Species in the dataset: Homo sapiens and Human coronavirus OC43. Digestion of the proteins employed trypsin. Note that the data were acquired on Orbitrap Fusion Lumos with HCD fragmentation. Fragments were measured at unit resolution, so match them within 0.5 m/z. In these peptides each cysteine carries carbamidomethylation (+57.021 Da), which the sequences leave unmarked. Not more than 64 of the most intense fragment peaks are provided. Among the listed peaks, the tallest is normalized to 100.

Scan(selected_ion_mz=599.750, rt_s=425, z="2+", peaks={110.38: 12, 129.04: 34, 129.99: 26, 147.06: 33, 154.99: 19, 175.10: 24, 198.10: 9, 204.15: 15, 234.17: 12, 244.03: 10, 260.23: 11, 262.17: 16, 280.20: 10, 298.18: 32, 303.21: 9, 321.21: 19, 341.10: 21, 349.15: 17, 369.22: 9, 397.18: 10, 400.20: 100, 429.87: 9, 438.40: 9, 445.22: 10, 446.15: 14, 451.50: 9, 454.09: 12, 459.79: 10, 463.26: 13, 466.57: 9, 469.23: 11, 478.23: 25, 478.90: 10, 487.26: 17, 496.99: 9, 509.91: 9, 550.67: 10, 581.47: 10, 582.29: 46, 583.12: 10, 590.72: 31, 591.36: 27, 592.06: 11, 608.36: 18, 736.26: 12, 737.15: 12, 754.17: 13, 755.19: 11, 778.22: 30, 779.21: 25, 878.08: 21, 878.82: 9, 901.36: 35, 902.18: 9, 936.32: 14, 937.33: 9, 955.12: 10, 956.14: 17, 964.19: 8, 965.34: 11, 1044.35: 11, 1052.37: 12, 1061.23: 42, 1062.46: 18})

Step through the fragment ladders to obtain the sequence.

The precursor has m/z 599.750 and charge 2+, which gives a neutral mass of 1197.485 Da.

y series | from C-terminus | start H2O + H+ (19.018):
y1 147.06: +128.04 = K/Q
y2 262.17: +115.11 = D
y3 349.15: +86.98 = S
y4 463.26: +114.11 = N
y6 754.17: +290.91 = possibly C(+57.02) + M, or K/Q + Y (order not shown)
y7 901.36: +147.19 = F
y8 1061.23: +159.87 = C(+57.02)
MH+ - last y ion: 137.26 = H

b ladder (N-terminus first), start = proton (1.007):
b2 298.18: +297.17 = possibly C(+57.02) + H (order not shown)
b3 445.22: +147.04 = F
b4 608.36: +163.14 = Y
b5 736.26: +127.90 = K/Q
b? 1052.37: +316.11 = possibly C(+57.02) + R (order not shown)
Final b -> MH+ less water: 128.11 = K/Q

For the matched peptide, HCFYQNSDK, the calculated mass is 1197.487 Da. Telling K from Q takes more than these masses.

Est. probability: 0.99
Peak identities:
147.06  y1
262.17  y2
349.15  y3
463.26  y4
754.17  y6
901.36  y7
451.50  y7++
1061.23  y8
298.18  b2
445.22  b3
608.36  b4
736.26  b5
1052.37  b8
129.04  y1-H2O
446.15  y4-NH3
280.20  b2-H2O
590.72  prec-H2O++
902.18  y7 isotope